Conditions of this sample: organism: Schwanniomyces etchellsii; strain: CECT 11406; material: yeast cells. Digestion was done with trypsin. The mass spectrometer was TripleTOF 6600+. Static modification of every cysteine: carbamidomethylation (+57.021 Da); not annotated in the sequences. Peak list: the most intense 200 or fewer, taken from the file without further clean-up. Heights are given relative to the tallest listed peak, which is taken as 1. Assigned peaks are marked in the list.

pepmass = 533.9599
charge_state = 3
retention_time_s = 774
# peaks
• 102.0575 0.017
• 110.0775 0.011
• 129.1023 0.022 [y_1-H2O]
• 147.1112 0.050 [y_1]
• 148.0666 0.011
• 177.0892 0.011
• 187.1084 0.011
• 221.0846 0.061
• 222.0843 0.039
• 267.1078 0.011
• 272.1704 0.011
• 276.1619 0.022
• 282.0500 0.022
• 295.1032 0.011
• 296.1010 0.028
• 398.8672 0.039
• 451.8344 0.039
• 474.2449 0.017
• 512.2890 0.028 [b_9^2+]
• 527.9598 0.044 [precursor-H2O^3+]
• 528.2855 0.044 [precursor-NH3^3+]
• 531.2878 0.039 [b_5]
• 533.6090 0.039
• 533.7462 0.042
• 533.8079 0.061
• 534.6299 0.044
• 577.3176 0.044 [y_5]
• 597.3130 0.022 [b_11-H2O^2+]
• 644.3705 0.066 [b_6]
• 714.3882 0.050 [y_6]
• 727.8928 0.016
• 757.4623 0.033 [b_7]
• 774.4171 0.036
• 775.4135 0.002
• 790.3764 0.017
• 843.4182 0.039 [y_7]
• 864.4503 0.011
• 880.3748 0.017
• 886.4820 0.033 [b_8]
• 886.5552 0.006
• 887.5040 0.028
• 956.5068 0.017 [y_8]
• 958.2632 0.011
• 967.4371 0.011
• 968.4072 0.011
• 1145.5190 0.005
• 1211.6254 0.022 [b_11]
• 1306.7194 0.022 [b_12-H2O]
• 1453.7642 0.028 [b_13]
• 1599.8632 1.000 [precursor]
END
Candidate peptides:
* RVTSSLLEHTSIEK, 99%
Theoretical neutral mass: 1598.8628 Da
Error: -3.1 ppm
Explained intensity: 69%
Measured neutral mass: 1598.858 Da